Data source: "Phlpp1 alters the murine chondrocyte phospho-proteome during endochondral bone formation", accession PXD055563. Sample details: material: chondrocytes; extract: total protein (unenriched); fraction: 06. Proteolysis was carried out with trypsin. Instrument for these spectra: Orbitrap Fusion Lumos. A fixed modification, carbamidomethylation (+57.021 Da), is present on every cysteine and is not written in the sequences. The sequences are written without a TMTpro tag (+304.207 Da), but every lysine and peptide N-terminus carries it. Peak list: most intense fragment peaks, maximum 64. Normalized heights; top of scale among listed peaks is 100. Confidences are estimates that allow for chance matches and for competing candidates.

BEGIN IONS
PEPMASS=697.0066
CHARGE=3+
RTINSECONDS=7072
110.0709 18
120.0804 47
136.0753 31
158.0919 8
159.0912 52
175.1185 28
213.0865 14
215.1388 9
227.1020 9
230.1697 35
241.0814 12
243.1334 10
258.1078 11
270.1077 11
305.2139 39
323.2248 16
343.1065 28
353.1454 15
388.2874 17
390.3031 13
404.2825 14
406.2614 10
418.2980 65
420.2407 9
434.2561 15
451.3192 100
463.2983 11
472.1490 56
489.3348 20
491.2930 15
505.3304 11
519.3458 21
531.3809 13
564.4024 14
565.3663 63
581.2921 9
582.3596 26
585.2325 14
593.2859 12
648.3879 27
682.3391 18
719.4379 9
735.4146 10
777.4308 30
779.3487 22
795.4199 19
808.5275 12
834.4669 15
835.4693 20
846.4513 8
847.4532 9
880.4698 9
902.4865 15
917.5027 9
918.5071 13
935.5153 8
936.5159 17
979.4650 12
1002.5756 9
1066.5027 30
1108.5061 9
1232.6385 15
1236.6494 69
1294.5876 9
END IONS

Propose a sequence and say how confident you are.
EM(ox)TLWESLGETWMR [99%]

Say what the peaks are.
175.12 (y1) | 593.29 (y4) | 779.35 (y6) | 979.47 (y8) | 1108.51 (y9) | 1294.59 (y10) | 434.26 (b1) | 581.29 (b2) | 682.34 (b3) | 795.42 (b4) | 158.09 (y1-NH3) | 917.50 (b5-CH4SO) | 406.26 (a1) | 159.09 (Imm-W) | 305.21 (cleaved tag)

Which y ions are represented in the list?
y1, y4, y6, y8, y9 and y10.